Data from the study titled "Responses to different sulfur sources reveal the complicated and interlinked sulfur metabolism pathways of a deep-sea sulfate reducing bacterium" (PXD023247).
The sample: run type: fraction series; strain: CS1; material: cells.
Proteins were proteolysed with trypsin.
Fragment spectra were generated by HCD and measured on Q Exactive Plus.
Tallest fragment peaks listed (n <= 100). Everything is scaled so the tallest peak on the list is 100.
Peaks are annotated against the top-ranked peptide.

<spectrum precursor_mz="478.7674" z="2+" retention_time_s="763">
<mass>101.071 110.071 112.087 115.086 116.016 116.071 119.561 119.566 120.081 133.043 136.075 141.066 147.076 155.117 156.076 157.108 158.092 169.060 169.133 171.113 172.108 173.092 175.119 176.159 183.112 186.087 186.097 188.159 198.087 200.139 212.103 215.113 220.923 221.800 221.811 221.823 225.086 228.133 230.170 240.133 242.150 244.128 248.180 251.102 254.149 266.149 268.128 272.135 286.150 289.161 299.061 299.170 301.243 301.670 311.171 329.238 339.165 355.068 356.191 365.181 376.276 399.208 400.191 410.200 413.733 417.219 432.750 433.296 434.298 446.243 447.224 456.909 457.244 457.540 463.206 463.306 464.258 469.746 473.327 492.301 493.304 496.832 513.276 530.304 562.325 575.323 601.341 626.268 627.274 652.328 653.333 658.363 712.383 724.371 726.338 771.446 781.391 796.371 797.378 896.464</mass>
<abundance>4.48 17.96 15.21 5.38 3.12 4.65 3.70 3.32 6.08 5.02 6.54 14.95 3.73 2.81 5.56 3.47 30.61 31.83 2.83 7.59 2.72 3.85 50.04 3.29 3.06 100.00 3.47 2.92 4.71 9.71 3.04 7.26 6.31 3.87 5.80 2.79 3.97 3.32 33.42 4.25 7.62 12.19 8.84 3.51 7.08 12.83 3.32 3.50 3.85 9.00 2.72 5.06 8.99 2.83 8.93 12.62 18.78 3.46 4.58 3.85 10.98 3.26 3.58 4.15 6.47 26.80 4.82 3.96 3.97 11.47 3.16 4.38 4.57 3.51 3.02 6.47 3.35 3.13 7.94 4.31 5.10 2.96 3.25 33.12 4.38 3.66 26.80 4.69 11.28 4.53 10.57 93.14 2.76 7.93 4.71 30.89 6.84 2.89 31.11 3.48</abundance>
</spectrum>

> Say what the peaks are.
101.071  immonium Q
112.087  immonium R-NH3
157.108  y1-H2O+
158.092  a2+
169.060  b2-NH3+
171.113  internal-LG
175.119  y1+
186.087  b2+
200.139  internal-NL-CO
228.133  internal-NL
242.150  internal-LQ
272.135  y2-NH3+
289.161  y2+
299.170  b3+
339.165  b4-NH3+
356.191  b4+
399.208  y3-H2O+
400.191  y3-NH3+
410.200  b5-NH3+
417.219  y3+
513.276  y4-NH3+
530.304  y4+
601.341  y5+
658.363  y6+
771.446  y7+

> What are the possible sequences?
{"ANLGALQNR": "confident"}

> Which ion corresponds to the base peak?
The peak at m/z 186.087 comes from b2+, that is, the first 2 residues (AN), charge 1+.

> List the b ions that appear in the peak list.
b2, b3 and b4.

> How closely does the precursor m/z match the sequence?
With a calculated m/z of 478.7672, the error comes to +0.3 ppm.